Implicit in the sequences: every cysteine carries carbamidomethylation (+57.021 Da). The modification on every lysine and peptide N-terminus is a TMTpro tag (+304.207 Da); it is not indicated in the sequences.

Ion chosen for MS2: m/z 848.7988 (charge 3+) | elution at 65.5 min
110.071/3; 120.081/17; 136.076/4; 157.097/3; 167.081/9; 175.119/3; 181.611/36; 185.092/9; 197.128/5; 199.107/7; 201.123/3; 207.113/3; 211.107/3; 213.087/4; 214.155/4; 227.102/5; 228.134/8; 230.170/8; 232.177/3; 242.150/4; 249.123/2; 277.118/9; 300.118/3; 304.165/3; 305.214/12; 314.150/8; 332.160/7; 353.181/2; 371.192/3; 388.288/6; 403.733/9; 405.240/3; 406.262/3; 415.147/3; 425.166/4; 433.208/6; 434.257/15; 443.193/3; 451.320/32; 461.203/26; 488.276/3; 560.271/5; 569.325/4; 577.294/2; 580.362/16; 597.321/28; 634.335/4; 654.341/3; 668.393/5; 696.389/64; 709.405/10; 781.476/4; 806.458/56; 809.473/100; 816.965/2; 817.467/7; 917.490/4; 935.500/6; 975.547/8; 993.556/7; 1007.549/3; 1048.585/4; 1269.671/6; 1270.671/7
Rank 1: EYVLPSFEVQLEPEEK (confidence 99%)
PTMs: only the fixed ones | Chemical formula: C105[13C]14H184N20[15N]4O36 | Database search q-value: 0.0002 | Precursor neutral mass: 2543.375 Da
Peak assignments:
451.320 y1
580.362 y2
709.405 y3
806.458 y4
403.733 y4++
935.500 y5
1048.585 y6
434.257 b1
597.321 b2
696.389 b3
809.473 b4
993.556 b6
1269.671 b8
917.490 y5-H2O
975.547 b6-H2O
406.262 a1
569.325 a2
668.393 a3
781.476 a4
157.097 PS-CO internal
167.081 PS-H2O internal
185.092 PS internal
199.107 EP-CO internal
214.155 QL-CO internal
227.102 EP internal
228.134 VQ internal
242.150 QL internal
249.123 FE-CO internal
277.118 FE internal
314.150 PSF-H2O internal
332.160 PSF internal
353.181 QLE-H2O internal
371.192 QLE internal
461.203 PSFE internal
560.271 PSFEV internal
120.081 imm(F)
136.076 imm(Y)
305.214 whole tag
1270.671 b8 M+1

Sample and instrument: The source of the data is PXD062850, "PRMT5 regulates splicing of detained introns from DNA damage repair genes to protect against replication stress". Taxon: Homo sapiens. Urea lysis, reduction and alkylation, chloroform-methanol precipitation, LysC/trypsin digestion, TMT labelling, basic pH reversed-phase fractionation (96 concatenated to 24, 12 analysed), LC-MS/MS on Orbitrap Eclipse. Recorded for this sample: material: Merkel cell carcinoma cells. Proteins were digested with trypsin. Measured on Orbitrap Eclipse (HCD).